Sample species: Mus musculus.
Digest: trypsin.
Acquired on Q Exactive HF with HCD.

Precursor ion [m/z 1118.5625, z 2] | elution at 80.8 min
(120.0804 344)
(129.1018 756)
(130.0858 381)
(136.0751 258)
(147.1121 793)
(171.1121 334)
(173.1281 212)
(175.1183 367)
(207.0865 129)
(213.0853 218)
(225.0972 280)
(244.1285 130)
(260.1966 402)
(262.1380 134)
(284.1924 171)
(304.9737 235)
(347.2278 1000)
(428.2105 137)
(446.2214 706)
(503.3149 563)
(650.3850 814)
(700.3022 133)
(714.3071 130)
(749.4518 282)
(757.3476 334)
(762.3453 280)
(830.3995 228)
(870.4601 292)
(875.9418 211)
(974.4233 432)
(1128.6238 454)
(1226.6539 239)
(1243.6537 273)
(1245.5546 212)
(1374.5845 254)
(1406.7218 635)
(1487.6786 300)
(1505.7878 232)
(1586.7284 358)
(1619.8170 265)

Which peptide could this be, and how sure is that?
- LGLSDMNVYDHELVFGVSLK - very high, 99%

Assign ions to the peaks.
120.0804 immonium F, 129.1018 y1-18, 130.0858 y1-17, 136.0751 immonium Y, 147.1121 y1, 171.1121 b2, 244.1285 internal GVS, 260.1966 y2, 284.1924 b3, 347.2278 y3, 503.3149 y5, 650.3850 y6, 714.3071 b7-17, 749.4518 y7, 830.3995 b8, 875.9418 y15^2, 1128.6238 y10, 1226.6539 y11-17, 1243.6537 y11, 1245.5546 b11, 1374.5845 b12, 1406.7218 y12, 1487.6786 b13, 1505.7878 y13, 1586.7284 b14, 1619.8170 y14

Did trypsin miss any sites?
Zero missed sites.

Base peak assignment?
m/z 347.2278 is y3: the last 3 residues (SLK), charge 1+.

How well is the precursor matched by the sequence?
Theoretical m/z = 1118.5696, thus error = -6.3 ppm.